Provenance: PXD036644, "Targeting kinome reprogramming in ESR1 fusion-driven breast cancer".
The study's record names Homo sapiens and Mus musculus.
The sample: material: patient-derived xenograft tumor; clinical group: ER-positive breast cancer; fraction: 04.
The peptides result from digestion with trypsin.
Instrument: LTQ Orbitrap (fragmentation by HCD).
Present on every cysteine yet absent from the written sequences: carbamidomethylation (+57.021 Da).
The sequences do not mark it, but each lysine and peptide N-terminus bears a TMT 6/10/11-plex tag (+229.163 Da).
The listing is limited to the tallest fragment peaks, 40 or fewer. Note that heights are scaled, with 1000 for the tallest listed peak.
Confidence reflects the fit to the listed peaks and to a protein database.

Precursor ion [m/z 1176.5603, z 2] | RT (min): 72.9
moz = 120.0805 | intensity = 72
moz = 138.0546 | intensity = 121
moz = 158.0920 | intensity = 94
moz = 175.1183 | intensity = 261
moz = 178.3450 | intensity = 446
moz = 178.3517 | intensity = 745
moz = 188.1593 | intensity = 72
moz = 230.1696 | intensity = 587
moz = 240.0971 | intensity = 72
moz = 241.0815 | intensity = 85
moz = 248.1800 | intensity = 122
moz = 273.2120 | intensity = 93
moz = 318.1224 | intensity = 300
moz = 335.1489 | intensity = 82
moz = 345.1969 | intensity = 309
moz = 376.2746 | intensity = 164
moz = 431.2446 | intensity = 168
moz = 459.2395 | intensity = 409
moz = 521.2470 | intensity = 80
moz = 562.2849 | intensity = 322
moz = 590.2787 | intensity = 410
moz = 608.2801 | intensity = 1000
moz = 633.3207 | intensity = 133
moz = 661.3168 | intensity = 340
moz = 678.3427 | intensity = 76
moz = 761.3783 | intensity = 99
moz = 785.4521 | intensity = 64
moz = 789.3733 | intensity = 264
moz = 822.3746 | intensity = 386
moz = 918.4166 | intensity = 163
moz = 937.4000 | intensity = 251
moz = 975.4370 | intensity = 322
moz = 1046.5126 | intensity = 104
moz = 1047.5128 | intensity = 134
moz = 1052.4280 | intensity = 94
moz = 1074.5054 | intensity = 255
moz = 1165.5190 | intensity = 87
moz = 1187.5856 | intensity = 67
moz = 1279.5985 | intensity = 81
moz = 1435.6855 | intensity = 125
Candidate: DNMAQEGVILDDVDSSVCR
Reliability: 0.90
Next best: n/a
Calculated mass: 2351.0936 Da
Error: +5.3 ppm
Share of listed intensity explained: 74%
Bond coverage: 16 of 18
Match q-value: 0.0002
Order not shown by the fragments: V13-D14, S16-V17
Fragment matches: 158.0920 is y1-NH3; 175.1183 is y1; 230.1696 is tag ion; 318.1224 is y2-NH3; 335.1489 is y2; 345.1969 is b1; 431.2446 is a2; 459.2395 is b2; 521.2470 is y4; 562.2849 is a3; 590.2787 is b3; 608.2801 is y5; 633.3207 is a4; 661.3168 is b4; 761.3783 is a5; 789.3733 is b5; 822.3746 is y7; 918.4166 is b6; 937.4000 is y8; 975.4370 is b7; 1046.5126 is a8; 1047.5128 is a8+i; 1052.4280 is y9; 1074.5054 is b8; 1165.5190 is y10; 1187.5856 is b9